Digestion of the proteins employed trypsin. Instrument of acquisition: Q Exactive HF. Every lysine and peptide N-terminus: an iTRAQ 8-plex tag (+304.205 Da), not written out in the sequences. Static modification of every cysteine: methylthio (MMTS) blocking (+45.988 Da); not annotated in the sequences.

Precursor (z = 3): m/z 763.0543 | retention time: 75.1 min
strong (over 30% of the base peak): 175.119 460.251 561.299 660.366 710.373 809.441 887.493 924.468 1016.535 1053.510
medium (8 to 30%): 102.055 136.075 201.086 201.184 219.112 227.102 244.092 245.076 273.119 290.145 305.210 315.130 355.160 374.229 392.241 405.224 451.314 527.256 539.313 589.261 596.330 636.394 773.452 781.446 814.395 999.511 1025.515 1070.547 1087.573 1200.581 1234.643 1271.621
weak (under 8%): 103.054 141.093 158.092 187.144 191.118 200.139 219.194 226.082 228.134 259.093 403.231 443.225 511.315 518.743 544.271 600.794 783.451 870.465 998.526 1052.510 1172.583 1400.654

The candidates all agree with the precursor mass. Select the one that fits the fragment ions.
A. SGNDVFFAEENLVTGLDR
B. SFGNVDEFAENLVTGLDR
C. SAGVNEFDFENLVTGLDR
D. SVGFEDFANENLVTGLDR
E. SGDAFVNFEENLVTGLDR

B, SFGNVDEFAENLVTGLDR. Matches among the b and y ions: 13 for A, 21 for B, 12 for C, 12 for D and 12 for E.

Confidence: secure
Assigned peaks: [(175.119, "y1"), (290.145, "y2"), (403.231, "y3"), (460.251, "y4"), (561.299, "y5"), (660.366, "y6"), (773.452, "y7"), (887.493, "y8"), (1016.535, "y9"), (1087.573, "y10"), (1234.643, "y11"), (392.241, "b1"), (539.313, "b2"), (596.330, "b3"), (710.373, "b4"), (809.441, "b5"), (924.468, "b6"), (1053.510, "b7"), (1200.581, "b8"), (1271.621, "b9"), (1400.654, "b10"), (158.092, "y1-NH3"), (273.119, "y2-NH3"), (443.225, "y4-NH3"), (544.271, "y5-NH3"), (870.465, "y8-NH3"), (998.526, "y9-H2O"), (999.511, "y9-NH3"), (1070.547, "y10-NH3"), (511.315, "a2"), (781.446, "a5"), (1025.515, "a7"), (1172.583, "a8"), (191.118, "internal-FA-CO"), (200.139, "internal-NL-CO"), (201.086, "internal-AE"), (219.112, "internal-FA"), (226.082, "internal-EN-H2O"), (228.134, "internal-NL"), (244.092, "internal-EN"), (245.076, "internal-DE"), (315.130, "internal-AEN"), (102.055, "imm. E"), (305.210, "whole tag")]